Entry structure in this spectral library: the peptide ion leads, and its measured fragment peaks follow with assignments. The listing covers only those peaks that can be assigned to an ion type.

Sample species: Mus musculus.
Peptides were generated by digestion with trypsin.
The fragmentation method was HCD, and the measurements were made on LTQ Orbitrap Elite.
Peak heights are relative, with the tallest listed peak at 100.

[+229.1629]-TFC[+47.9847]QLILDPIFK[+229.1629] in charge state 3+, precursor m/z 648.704
120.080 6 <imm F>
183.149 42 <int(PI-CO)>
185.092 5 <int(DP-CO)>
199.180 6 <int(LI-CO)>
211.144 9 <int(PI)>
213.086 6 <int(DP)>
227.174 3 <int(LI)>
230.171 34 <tag ion>
303.222 5 <a1>
326.170 3 <int(LDP)>
331.218 22 <b1>
342.201 2 <int(ILD)>
367.243 3 <y4++>
376.276 54 <y1>
450.288 7 <a2>
460.275 3 <b2-H2O>
478.287 53 <b2>
523.344 100 <y2>
629.280 11 <b3>
636.428 19 <y3>
733.481 43 <y4>
739.325 4 <b4-H2O>
757.339 64 <b4>
848.504 5 <y5>
870.420 11 <b5>
Confidence in the match: high, 90%

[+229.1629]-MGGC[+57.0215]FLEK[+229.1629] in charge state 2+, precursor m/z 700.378
120.081 4 <imm F>
230.170 100 <tag ion>
333.216 11 <a1>
361.211 8 <b1>
376.276 23 <y1>
418.236 6 <b2>
475.250 7 <b3>
505.321 10 <y2>
607.293 7 <a4>
618.410 3 <y3>
635.290 8 <b4>
754.360 14 <a5>
765.480 5 <y4>
782.352 14 <b5>
867.447 4 <a6>
895.440 8 <b6>
1024.489 6 <b7>
1039.556 8 <y7>
Confidence in the match: very high, 99%

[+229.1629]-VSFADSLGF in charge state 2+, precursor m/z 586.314
120.081 59 <imm F>
166.087 44 <y1>
223.108 16 <y2>
230.171 66 <tag ion>
301.244 19 <a1>
329.239 40 <b1>
416.271 16 <b2>
535.347 6 <a3>
545.328 7 <b3-H2O>
563.340 35 <b3>
634.378 27 <b4>
749.404 100 <b5>
808.444 12 <a6>
818.426 40 <b6-H2O>
836.435 43 <b6>
Confidence in the match: very high, 99%